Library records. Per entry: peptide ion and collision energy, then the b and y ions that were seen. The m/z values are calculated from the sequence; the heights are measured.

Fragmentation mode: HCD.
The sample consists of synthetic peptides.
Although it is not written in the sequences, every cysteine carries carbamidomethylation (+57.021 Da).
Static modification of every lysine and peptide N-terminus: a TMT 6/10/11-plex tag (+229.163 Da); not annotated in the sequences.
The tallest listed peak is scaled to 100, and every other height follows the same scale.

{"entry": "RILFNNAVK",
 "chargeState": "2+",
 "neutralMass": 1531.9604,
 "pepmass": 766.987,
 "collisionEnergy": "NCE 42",
 "m_z": [376.276, 386.271, 437.279, 475.344, 494.301, 499.355, 546.381, 612.439, 660.424, 759.508, 774.467, 873.551, 921.536, 987.594, 1034.620, 1058.631, 1147.704, 1157.699],
 "intensity": [100.0, 40.0, 5.0, 23.0, 14.0, 6.0, 14.0, 6.0, 9.0, 5.0, 7.0, 12.0, 10.0, 11.0, 7.0, 10.0, 8.0, 9.0],
 "assignment": ["y1", "b1", "b5²⁺", "y2", "b6²⁺", "b2", "y3", "b3", "y4", "b4", "y5", "b5", "y6", "b6", "y7", "b7", "y8", "b8"]}

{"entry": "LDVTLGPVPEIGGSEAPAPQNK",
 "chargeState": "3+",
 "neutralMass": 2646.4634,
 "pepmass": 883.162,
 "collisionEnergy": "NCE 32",
 "m_z": [343.254, 358.219, 376.276, 442.264, 490.319, 658.397, 715.430, 771.481, 786.467, 812.431, 828.503, 954.557, 1024.624, 1250.719, 1284.675, 1363.803],
 "intensity": [7.1, 42.8, 21.4, 21.4, 14.3, 21.4, 57.1, 21.4, 7.1, 7.1, 28.6, 21.4, 100.0, 14.3, 14.3, 7.1],
 "assignment": ["b1", "y4²⁺", "y1", "y6²⁺", "y2", "b4", "y4", "b5", "y5", "y14²⁺", "b6", "y7", "b8", "b10", "y11", "b11"]}

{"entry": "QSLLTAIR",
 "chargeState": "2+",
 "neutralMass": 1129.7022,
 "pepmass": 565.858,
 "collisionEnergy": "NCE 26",
 "m_z": [175.119, 288.203, 358.229, 359.240, 387.248, 445.261, 460.288, 558.345, 573.372, 671.429, 686.456, 772.477, 773.488, 843.514, 956.598],
 "intensity": [100.0, 5.0, 36.0, 8.0, 3.0, 11.0, 6.0, 28.0, 7.0, 22.0, 9.0, 25.0, 47.0, 60.0, 56.0],
 "assignment": ["y1", "y2", "b1", "y3", "y7²⁺", "b2", "y4", "b3", "y5", "b4", "y6", "b5", "y7", "b6", "b7"]}

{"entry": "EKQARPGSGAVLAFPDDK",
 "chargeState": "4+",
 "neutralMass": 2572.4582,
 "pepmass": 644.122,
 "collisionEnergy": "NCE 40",
 "m_z": [352.195, 359.213, 376.276, 422.768, 425.729, 457.270, 480.949, 491.303, 513.972, 536.337, 551.666, 575.346, 606.330, 685.401, 703.382, 716.471, 720.920, 770.454, 826.996, 850.451, 862.515, 915.566, 921.488, 936.049, 1071.667, 1539.901],
 "intensity": [33.0, 3.0, 49.0, 1.0, 3.0, 3.0, 17.0, 48.0, 32.0, 6.0, 17.0, 5.0, 59.0, 10.0, 90.0, 1.0, 73.0, 100.0, 65.0, 11.0, 35.0, 1.0, 6.0, 3.0, 1.0, 4.0],
 "assignment": ["y4²⁺", "b1", "y1", "b3²⁺", "y5²⁺", "b9³⁺", "b10³⁺", "y2", "b11³⁺", "b5²⁺", "b12³⁺", "b13³⁺", "y3", "b9²⁺", "y4", "b2", "b10²⁺", "b11²⁺", "b12²⁺", "y5", "b13²⁺", "b4", "y6", "b14²⁺", "b5", "b11"]}

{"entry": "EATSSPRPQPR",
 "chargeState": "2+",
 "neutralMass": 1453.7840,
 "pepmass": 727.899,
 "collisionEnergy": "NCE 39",
 "m_z": [175.119, 272.172, 359.213, 430.250, 462.754, 479.761, 497.283, 513.278, 531.298, 548.797, 592.317, 618.330, 640.843, 705.362, 750.437, 837.469, 958.516, 1096.586, 1183.627],
 "intensity": [25.0, 27.0, 73.0, 32.0, 7.0, 20.0, 66.0, 9.0, 32.0, 100.0, 22.0, 32.0, 24.0, 61.0, 24.0, 10.0, 26.0, 18.0, 13.0],
 "assignment": ["y1", "y2", "b1", "b2", "y8²⁺", "b7²⁺", "y4", "y9²⁺", "b3", "y10²⁺", "b9²⁺", "b4", "b10²⁺", "b5", "y6", "y7", "b7", "y10", "b9"]}

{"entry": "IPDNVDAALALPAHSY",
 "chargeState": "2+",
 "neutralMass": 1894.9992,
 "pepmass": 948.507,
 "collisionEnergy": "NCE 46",
 "m_z": [182.081, 269.113, 343.254, 406.172, 440.307, 477.209, 555.334, 574.262, 669.377, 768.445, 883.472, 954.509, 1025.547, 1138.631, 1209.668],
 "intensity": [4.0, 6.0, 100.0, 15.0, 1.0, 2.0, 23.0, 3.0, 33.0, 5.0, 21.0, 13.0, 15.0, 3.0, 2.0],
 "assignment": ["y1", "y2", "b1", "y3", "b2", "y4", "b3", "y5", "b4", "b5", "b6", "b7", "b8", "b9", "b10"]}

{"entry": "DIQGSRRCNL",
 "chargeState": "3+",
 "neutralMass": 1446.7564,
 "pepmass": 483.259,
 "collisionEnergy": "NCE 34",
 "m_z": [132.102, 246.145, 345.197, 359.693, 403.208, 406.175, 431.719, 443.751, 458.281, 495.749, 521.801, 552.291, 562.277, 586.340, 601.817, 730.393],
 "intensity": [16.0, 3.0, 100.0, 2.0, 4.0, 3.0, 7.0, 11.0, 89.0, 47.0, 7.0, 74.0, 6.0, 10.0, 6.0, 2.0],
 "assignment": ["y1", "y2", "b1", "y5²⁺", "y6²⁺", "y3", "y7²⁺", "b6²⁺", "b2", "y8²⁺", "b7²⁺", "y9²⁺", "y4", "b3", "b8²⁺", "b5"]}

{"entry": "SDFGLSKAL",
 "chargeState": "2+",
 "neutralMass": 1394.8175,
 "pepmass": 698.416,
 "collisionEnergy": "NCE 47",
 "m_z": [317.202, 432.229, 560.397, 579.298, 597.350, 636.319, 647.429, 749.403, 760.513, 817.534, 836.435, 964.603, 1079.630],
 "intensity": [19.0, 100.0, 12.0, 21.0, 3.0, 54.0, 15.0, 20.0, 4.0, 5.0, 13.0, 5.0, 3.0],
 "assignment": ["b1", "b2", "y3", "b3", "b7²⁺", "b4", "y4", "b5", "y5", "y6", "b6", "y7", "y8"]}

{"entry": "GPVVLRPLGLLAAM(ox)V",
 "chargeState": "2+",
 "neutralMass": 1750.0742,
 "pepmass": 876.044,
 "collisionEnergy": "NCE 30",
 "m_z": [265.122, 287.192, 336.159, 384.244, 407.196, 483.313, 520.280, 531.355, 559.866, 582.381, 616.408, 672.950, 695.465, 708.469, 732.952, 743.987, 817.505, 851.566, 900.522, 1056.623, 1061.703, 1118.725, 1169.708, 1231.809, 1268.776, 1344.893, 1415.930, 1464.897, 1486.967],
 "intensity": [24.0, 30.0, 12.0, 1.0, 5.0, 11.0, 4.0, 3.0, 3.0, 13.0, 7.0, 24.0, 7.0, 49.0, 1.0, 100.0, 62.0, 11.0, 5.0, 2.0, 3.0, 2.0, 5.0, 5.0, 3.0, 7.0, 7.0, 5.0, 6.0],
 "assignment": ["y2", "b1", "y3", "b2", "y4", "b3", "y5", "b8²⁺", "b9²⁺", "b4", "b10²⁺", "b11²⁺", "b5", "b12²⁺", "y14²⁺", "b13²⁺", "b14²⁺", "b6", "y9", "y10", "b8", "b9", "y11", "b10", "y12", "b11", "b12", "y14", "b13"]}

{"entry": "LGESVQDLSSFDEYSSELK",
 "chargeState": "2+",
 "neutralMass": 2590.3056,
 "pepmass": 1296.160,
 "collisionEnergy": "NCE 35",
 "m_z": [343.254, 376.276, 400.276, 489.360, 529.318, 616.350, 618.402, 705.434, 715.419, 792.466, 843.477, 955.530, 958.504, 1071.588, 1084.572, 1158.620, 1199.599, 1245.652, 1346.668, 1392.721, 1433.700, 1507.748, 1520.732, 1633.816, 1636.790, 1748.843, 1876.901],
 "intensity": [30.0, 56.0, 17.0, 38.0, 39.0, 40.0, 11.0, 22.0, 27.0, 30.0, 31.0, 22.0, 100.0, 28.0, 45.0, 22.0, 18.0, 10.0, 13.0, 4.0, 20.0, 31.0, 28.0, 29.0, 9.0, 9.0, 6.0],
 "assignment": ["b1", "y1", "b2", "y2", "b3", "b4", "y3", "y4", "b5", "y5", "b6", "y6", "b7", "b8", "y7", "b9", "y8", "b10", "y9", "b11", "y10", "b12", "y11", "y12", "b13", "y13", "y14"]}

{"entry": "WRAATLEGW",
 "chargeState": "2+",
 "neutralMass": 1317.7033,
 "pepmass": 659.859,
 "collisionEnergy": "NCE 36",
 "m_z": [205.097, 262.119, 357.716, 391.161, 408.240, 416.250, 464.782, 529.303, 557.814, 572.351, 714.425, 815.473, 903.468, 928.557, 1057.599, 1114.621],
 "intensity": [72.0, 63.0, 6.0, 3.0, 27.0, 12.0, 26.0, 100.0, 40.0, 7.0, 9.0, 32.0, 20.0, 26.0, 52.0, 33.0],
 "assignment": ["y1", "y2", "b4²⁺", "y3", "b5²⁺", "b1", "b6²⁺", "b7²⁺", "b8²⁺", "b2", "b4", "b5", "y8", "b6", "b7", "b8"]}

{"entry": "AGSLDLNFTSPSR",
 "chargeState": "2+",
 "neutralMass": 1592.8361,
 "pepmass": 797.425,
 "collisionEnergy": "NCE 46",
 "m_z": [175.119, 262.151, 301.207, 358.229, 359.204, 445.261, 446.236, 547.283, 558.345, 673.372, 694.352, 786.456, 808.395, 900.499, 921.479, 1036.506, 1047.567, 1293.643],
 "intensity": [41.0, 4.0, 26.0, 17.0, 23.0, 36.0, 13.0, 6.0, 14.0, 100.0, 5.0, 14.0, 3.0, 19.0, 18.0, 2.0, 1.0, 1.0],
 "assignment": ["y1", "y2", "b1", "b2", "y3", "b3", "y4", "y5", "b4", "b5", "y6", "b6", "y7", "b7", "y8", "y9", "b8", "y12"]}

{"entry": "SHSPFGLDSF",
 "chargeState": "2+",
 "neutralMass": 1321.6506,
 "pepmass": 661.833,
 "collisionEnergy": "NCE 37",
 "m_z": [166.086, 253.118, 317.202, 393.211, 421.722, 454.261, 478.264, 535.777, 541.293, 579.293, 638.346, 782.372, 785.414, 842.436, 955.520, 1070.547],
 "intensity": [19.0, 14.0, 10.0, 17.0, 45.0, 32.0, 5.0, 18.0, 100.0, 3.0, 3.0, 3.0, 13.0, 31.0, 4.0, 8.0],
 "assignment": ["y1", "y2", "b1", "b5²⁺", "b6²⁺", "b2", "b7²⁺", "b8²⁺", "b3", "b9²⁺", "b4", "y7", "b5", "b6", "b7", "b8"]}

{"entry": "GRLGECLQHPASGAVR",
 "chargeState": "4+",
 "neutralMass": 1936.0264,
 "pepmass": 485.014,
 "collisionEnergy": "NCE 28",
 "m_z": [175.119, 329.188, 371.724, 397.717, 402.246, 427.563, 451.739, 459.913, 483.592, 489.278, 508.281, 512.603, 555.289, 560.315, 572.311, 588.312, 598.304, 640.840, 657.368, 1143.614],
 "intensity": [5.0, 100.0, 1.0, 4.0, 5.0, 22.0, 4.0, 3.0, 21.0, 40.0, 6.0, 4.0, 6.0, 19.0, 69.0, 3.0, 3.0, 86.0, 30.0, 4.0],
 "assignment": ["y1", "y7²⁺", "b5²⁺", "y8²⁺", "y4", "b9³⁺", "b6²⁺", "b10³⁺", "b11³⁺", "y5", "b7²⁺", "b12³⁺", "b14³⁺", "y6", "b8²⁺", "b15³⁺", "y11²⁺", "b9²⁺", "y7", "b8"]}